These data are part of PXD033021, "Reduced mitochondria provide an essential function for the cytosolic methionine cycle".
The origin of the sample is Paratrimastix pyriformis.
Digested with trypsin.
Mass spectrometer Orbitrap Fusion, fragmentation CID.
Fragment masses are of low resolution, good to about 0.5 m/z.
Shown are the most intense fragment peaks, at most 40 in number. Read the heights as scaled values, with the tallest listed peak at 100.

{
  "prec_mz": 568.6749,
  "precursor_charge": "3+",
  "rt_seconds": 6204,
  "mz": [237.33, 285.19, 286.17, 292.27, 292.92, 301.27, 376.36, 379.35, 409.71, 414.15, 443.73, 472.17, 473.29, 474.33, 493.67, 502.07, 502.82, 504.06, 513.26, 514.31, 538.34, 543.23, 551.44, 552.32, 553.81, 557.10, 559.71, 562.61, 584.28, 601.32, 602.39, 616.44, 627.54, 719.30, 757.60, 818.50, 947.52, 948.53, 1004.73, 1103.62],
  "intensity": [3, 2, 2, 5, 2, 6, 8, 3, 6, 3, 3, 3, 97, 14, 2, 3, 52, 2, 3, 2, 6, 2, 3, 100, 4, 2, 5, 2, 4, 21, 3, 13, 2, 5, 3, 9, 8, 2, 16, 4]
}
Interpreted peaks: 376.36 = y1 | 601.32 = y3 | 757.60 = y5 | 379.35 = y5(2+) | 443.73 = y6(2+) | 719.30 = b5 | 818.50 = b6 | 409.71 = b6(2+) | 947.52 = b7 | 1004.73 = b8 | 502.82 = b8(2+) | 1103.62 = b9 | 552.32 = b9(2+) | 584.28 = y3-NH3 | 473.29 = y2 or b3 | 616.44 = y9(2+) or b10(2+) | 602.39 = y3 M+1 | 948.53 = b7 M+1
Likeliest peptide: [TMT6plex]-VSGVFVEGVQPK[TMT6plex], 0.99
Modified residues: a TMT 6/10/11-plex tag on the N-terminus and a TMT 6/10/11-plex tag on K12 | Monoisotopic mass: 1703.0024 Da | Precursor error: +0.3 ppm | Share of listed intensity explained: 82% | Cleavages seen: 6 of 11 | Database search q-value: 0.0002 | Source protein: Replication factor C subunit 2 (PAPYR_4959, A0ABQ8UL48) | Species: Paratrimastix pyriformis | Precursor neutral mass: 1703.003 Da | Stretches of unproven order: V1-F5, Q10-P11